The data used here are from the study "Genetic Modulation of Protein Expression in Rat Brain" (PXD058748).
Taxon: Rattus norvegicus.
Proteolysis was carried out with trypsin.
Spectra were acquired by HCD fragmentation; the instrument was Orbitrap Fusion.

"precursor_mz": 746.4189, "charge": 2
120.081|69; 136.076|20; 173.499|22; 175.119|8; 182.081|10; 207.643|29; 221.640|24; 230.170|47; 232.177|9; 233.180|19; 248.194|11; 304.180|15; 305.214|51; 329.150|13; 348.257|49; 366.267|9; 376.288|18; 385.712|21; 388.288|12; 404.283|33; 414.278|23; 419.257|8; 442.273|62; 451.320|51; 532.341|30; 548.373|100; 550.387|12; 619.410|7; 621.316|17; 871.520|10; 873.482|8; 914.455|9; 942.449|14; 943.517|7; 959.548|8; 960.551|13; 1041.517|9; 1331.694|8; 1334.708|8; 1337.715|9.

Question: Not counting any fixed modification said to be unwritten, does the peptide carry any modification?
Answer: Yes, it carries a TMTpro tag on the N-terminus and a TMTpro tag on K8.

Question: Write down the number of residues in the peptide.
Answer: Its length is 8 residues.

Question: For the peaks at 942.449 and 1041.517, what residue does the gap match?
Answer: Gap of 99.068 observed, consistent with residue mass 99.068 for valine (V).

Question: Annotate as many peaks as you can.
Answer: 451.320 = y1+; 305.214 = intact tag; 136.076 = Imm-Y; 621.316 = b3+; 942.449 = b6+; 550.387 = y2+; 871.520 = y5+; 1041.517 = b7+; 914.455 = a6+; 419.257 = b1+

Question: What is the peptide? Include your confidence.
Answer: [+304.2071]-NSDTGYVK[+304.2071]
Confidence in the match: secure

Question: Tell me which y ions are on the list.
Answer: y1, y2 and y5.

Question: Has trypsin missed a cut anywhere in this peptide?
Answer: No missed sites.

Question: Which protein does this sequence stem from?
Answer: DCC-interacting protein 13-beta (Appl2, B4F779), residues 419 to 426.